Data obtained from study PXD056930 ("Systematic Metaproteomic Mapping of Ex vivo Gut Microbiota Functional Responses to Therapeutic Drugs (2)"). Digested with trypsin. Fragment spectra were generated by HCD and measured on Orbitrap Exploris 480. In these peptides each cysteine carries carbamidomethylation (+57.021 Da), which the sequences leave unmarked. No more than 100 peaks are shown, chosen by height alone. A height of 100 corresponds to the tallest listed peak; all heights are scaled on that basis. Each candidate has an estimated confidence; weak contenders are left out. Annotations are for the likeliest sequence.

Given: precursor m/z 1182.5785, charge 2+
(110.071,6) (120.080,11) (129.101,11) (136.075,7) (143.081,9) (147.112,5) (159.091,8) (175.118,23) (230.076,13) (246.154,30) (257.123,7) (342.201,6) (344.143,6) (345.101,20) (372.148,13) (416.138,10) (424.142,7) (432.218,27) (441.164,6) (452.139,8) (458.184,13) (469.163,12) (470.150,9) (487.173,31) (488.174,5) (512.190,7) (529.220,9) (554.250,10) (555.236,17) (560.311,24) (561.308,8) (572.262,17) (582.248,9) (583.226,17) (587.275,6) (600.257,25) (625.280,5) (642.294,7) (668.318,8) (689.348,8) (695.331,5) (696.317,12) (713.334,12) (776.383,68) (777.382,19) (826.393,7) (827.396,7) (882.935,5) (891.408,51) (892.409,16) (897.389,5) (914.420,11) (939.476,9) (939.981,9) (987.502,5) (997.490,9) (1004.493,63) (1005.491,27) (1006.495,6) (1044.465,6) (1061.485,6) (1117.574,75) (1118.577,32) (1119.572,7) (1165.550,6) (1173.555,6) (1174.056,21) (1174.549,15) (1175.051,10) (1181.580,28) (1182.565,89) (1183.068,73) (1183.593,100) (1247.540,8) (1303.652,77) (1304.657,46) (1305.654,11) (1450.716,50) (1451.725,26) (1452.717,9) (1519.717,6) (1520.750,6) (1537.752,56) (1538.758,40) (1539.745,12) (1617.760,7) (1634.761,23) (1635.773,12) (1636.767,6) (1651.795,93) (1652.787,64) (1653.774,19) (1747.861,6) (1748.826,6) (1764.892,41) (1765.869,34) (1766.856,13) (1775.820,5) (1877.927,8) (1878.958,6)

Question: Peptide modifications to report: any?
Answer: No modification to report.

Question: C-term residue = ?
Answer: Arginine (R).

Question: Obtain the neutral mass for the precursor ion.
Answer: By the relation M = (m/z − 1.00728) × 2, M is 2363.142 Da.

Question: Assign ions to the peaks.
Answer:
y1	175.12
y2	246.15
y4	432.22
y5	560.31
y6	689.35
y7	776.38
y8	891.41
y9	1004.49
y10	1117.57
y11	1303.65
y12	1450.72
y13	1537.75
y14	1651.80
y14²⁺	826.39
y15	1764.89
y15²⁺	882.94
y16²⁺	939.48
b2	143.08
b3	257.12
b4	372.15
b5	487.17
b6	600.26
b7	713.33
b9	914.42
b10	1061.49
b11	1247.54
y13-H2O	1519.72
y13-NH3	1520.75
y14-NH3	1634.76
y15-NH3	1747.86
b5-H2O	469.16
b5-NH3	470.15
b6-H2O	582.25
b6-NH3	583.23
b7-H2O	695.33
b7-NH3	696.32
b9-NH3	897.39
b10-NH3	1044.47
a6	572.26
parent-H2O²⁺	1173.56
parent-NH3²⁺	1174.06
parent²⁺	1182.57
internal ND	230.08
internal DLL	342.20
internal DDL	344.14
internal NDD	345.10
internal ANDD	416.14
internal NDDL	458.18
imm F	120.08
imm W	159.09
b5 M+1	488.17
y7 M+1	777.38
y8 M+1	892.41
y16²⁺ M+1	939.98
y9 M+1	1005.49
y9 M+2	1006.50
y10 M+1	1118.58
y10 M+2	1119.57
parent-NH3²⁺ M+1	1174.55
parent-NH3²⁺ M+2	1175.05
parent²⁺ M+1	1183.07
y11 M+1	1304.66
y11 M+2	1305.65
y12 M+1	1451.73
y12 M+2	1452.72
y13 M+1	1538.76
y14-NH3 M+1	1635.77
y14-NH3 M+2	1636.77
y14 M+1	1652.79

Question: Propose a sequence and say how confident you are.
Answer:
- AANDDLLNSFWLLDSEKGEAR - 0.99

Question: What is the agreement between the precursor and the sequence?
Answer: theoretical_mz=1182.5770; error=+1.3 ppm.

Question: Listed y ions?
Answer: y1, y2, y4, y5, y6, y7, y8, y9, y10, y11, y12, y13, y14, y15 and y16.

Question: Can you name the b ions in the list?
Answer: b2, b3, b4, b5, b6, b7, b9, b10 and b11.

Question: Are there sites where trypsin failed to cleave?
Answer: Yes; the enzyme missed 1, after K17.